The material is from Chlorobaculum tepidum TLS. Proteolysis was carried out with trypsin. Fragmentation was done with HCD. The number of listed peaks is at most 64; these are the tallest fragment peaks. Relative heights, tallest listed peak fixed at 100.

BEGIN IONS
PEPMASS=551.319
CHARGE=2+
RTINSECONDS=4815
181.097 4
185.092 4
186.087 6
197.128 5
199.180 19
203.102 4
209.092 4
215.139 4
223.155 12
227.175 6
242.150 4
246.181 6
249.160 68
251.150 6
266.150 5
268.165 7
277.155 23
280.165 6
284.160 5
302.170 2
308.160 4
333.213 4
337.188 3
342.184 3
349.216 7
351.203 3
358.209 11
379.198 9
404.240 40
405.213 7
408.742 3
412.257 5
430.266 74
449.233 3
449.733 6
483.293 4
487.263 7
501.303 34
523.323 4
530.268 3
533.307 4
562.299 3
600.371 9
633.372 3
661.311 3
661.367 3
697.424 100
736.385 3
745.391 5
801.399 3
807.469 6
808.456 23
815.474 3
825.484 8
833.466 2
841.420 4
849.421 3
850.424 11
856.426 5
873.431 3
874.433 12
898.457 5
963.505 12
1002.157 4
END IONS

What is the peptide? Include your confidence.
YLQPVAPSVK
ID confidence: 99%

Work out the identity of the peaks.
697.424 y7+, 430.266 y4+, 249.160 a2+, 404.240 y8-H2O++, 501.303 y5+, 277.155 b2+, 808.456 y8-NH3+, 600.371 y6+, 825.484 y8+, 349.216 y7++, 268.165 internal PVA, 405.213 b3+, 246.181 y2+, 807.469 y8-H2O+, 284.160 internal PSV, 197.128 internal PV, 412.257 y4-H2O+, 266.150 internal PSV-H2O, 333.213 y3+, 185.092 internal PS, 242.150 y5-H2O++, 483.293 y5-H2O+

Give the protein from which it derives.
Acyloxyacyl hydrolase (CT2270, Q8KA97), residues 111 to 120.

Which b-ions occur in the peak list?
b2 and b3.

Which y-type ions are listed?
y2, y3, y4, y5, y6, y7 and y8.

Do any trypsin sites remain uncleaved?
No site was missed.